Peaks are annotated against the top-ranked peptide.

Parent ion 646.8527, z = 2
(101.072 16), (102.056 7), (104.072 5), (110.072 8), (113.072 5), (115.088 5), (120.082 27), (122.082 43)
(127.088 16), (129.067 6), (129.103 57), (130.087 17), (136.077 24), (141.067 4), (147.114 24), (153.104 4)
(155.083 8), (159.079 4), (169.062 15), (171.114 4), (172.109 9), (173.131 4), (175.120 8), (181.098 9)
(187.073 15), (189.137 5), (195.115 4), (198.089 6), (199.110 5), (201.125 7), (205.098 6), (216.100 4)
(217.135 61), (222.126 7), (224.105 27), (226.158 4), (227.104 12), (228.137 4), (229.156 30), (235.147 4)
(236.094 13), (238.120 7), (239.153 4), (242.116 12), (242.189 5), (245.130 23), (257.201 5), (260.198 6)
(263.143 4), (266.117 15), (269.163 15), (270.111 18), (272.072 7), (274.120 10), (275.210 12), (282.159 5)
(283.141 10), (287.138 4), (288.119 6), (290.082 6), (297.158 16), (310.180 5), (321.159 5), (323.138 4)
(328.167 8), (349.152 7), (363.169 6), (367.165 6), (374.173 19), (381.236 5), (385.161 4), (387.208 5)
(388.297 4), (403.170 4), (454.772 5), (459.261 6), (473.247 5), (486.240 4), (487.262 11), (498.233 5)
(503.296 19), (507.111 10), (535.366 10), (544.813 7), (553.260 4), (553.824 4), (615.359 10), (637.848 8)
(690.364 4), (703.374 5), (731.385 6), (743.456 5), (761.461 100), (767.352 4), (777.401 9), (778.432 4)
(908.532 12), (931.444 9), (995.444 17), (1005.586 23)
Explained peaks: 147.114 = y1 +K, 275.210 = y2 +K, 388.297 = y3 +I, 535.366 = y4 +F, 761.461 = y6 +PE, 381.236 = y6²⁺, 908.532 = y7 +F, 454.772 = y7²⁺, 1005.586 = y8 +P, 503.296 = y8²⁺, 553.824 = y9²⁺ +T, 187.073 = b2 +EG, 288.119 = b3 +T, 129.103 = y1-H2O, 130.087 = y1-NH3, 257.201 = y2-H2O, 743.456 = y6-H2O, 544.813 = y9-H2O²⁺, 169.062 = b2-H2O, 270.111 = b3-H2O, 367.165 = b4-H2O, 102.056 = a1, 159.079 = a2, 637.848 = precursor-H2O²⁺, 374.173 = int. FPE, 487.262 = int. PEFI, 615.359 = int. PEFIK, 731.385 = int. PFPEFI, 120.082 = immonium F
Likeliest peptide: EGTPFPEFIKK
Confidence: 0.99
Other possibilities: none
Mods: none; Precursor mass error: +7.4 ppm; Matched intensity: 41%; Backbone bonds with an ion: 8 of 10; Species: Ixodes scapularis; Observed mass: 1291.691 Da; Residues whose order the peaks leave open: E1-G2, P6-E7

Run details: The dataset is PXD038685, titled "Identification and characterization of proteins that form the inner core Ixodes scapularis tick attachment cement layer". Species in the dataset: Ixodes scapularis and Oryctolagus cuniculus. The proteins were cleaved with trypsin. Spectrometer: Q Exactive HF.